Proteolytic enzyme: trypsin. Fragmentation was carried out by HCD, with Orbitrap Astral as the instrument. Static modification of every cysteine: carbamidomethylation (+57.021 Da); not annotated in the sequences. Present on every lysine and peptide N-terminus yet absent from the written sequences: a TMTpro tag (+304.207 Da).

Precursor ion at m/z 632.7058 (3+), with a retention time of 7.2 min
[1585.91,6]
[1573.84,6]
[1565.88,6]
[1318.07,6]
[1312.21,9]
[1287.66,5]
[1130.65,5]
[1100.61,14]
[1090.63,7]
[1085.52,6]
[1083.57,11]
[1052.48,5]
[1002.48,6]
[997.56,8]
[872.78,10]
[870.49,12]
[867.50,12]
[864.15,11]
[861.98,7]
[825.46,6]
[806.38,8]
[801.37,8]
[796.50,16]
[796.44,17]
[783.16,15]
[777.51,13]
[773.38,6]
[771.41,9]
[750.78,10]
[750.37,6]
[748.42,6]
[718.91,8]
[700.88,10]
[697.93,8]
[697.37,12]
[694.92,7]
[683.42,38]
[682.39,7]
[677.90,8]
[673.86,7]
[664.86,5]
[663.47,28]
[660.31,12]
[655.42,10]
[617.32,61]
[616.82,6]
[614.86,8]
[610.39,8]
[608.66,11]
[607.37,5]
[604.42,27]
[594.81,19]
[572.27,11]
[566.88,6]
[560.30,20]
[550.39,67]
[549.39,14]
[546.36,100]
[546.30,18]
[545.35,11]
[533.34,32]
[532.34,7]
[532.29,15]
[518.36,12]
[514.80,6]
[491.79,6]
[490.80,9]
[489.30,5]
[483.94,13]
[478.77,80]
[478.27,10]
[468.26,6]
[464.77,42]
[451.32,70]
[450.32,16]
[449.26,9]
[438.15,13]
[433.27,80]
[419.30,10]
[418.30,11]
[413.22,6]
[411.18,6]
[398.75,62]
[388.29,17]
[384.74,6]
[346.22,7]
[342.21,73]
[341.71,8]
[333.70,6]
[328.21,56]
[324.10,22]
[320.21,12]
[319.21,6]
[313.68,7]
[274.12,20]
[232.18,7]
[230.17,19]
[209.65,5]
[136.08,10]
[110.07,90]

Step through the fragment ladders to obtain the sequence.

Precursor (3+) at m/z 632.7058: neutral mass 1895.096 Da.

y ions read from the C-terminal end; the starting point is water plus a proton (19.018):
y1 451.32: +432.30 = K(+304.21)
y2 550.39: +99.07 = V
y3 663.47: +113.08 = L/I
y4 777.51: +114.04 = N
y6 1100.61: +323.10 = a gap, perhaps C(+57.02) + Y
Final y -> MH+: 795.49 = a gap, left open

b ladder (N-terminus first), start = proton (1.007):
b1 433.27: +432.26 = Q with the terminal +304.21
b2 546.36: +113.09 = L/I
b3 683.42: +137.06 = H
b4 796.50: +113.08 = L/I

Combined: QLHL(323.10 Da)NLVK. These steps give only the mass of each gap. Leu and Ile weigh the same, so both are written L.

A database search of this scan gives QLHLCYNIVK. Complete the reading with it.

323.10 Da is C(+57.02)Y, whose residues add up to 323.094.
Total: 1895.095 Da calculated, 1895.096 Da from the precursor.

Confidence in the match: confident, 99%
Marked peaks:
- Imm-H, 110.07
- Imm-Y, 136.08
- LC internal, 274.12
- CY internal, 324.10
- b3-NH3++, 333.70
- b3++, 342.21
- b4++, 398.75
- HLC internal, 411.18
- b1, 433.27
- y1, 451.32
- b5++, 478.77
- a2, 518.36
- b2, 546.36
- y2, 550.39
- b6++, 560.30
- b7++, 617.32
- a3, 655.42
- y3, 663.47
- b8-H2O++, 664.86
- b8++, 673.86
- b3, 683.42
- y4, 777.51
- b4, 796.50
- y6-NH3, 1083.57
- y6, 1100.61